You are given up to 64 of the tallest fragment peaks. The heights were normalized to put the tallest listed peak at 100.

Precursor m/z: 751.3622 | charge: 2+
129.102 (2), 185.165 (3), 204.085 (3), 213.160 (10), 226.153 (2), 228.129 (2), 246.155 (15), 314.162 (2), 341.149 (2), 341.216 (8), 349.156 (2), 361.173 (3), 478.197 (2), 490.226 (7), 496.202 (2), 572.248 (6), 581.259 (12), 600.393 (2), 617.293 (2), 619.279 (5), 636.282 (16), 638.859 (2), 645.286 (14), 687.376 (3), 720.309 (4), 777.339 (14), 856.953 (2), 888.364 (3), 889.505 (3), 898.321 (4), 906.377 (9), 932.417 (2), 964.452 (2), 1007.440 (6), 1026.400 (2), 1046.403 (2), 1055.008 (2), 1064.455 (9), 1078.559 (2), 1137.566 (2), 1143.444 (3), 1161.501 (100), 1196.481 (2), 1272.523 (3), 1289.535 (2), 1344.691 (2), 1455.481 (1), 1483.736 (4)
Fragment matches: {"y11+": 1161.50, "y12-H2O++": 636.28, "y2+": 246.16, "y12++": 645.29, "y7+": 777.34, "y11++": 581.26, "b2+": 213.16, "y8+": 906.38, "y10+": 1064.46, "b3+": 341.22, "y4+": 490.23, "y11-H2O++": 572.25, "y9+": 1007.44, "y5+": 619.28, "y6+": 720.31, "a2+": 185.17, "y8-H2O+": 888.36, "y12-NH3+": 1272.52, "y12+": 1289.54}
Leading candidate: IVQPGTEGTEEDAR (near certain, 99%)
Modifications: none; Calculated mass: 1500.7056 Da; Intensity explained: 77%; Bond coverage: 10 of 13; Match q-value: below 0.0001; Order taken from the database: I1-V2, E11-D12, A13-R14

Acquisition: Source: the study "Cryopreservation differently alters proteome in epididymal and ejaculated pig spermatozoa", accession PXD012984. Biological source: Sus scrofa domesticus. The sample: material: spermatozoa. Peptides were generated by digestion with trypsin. Instrument used: TripleTOF 5600.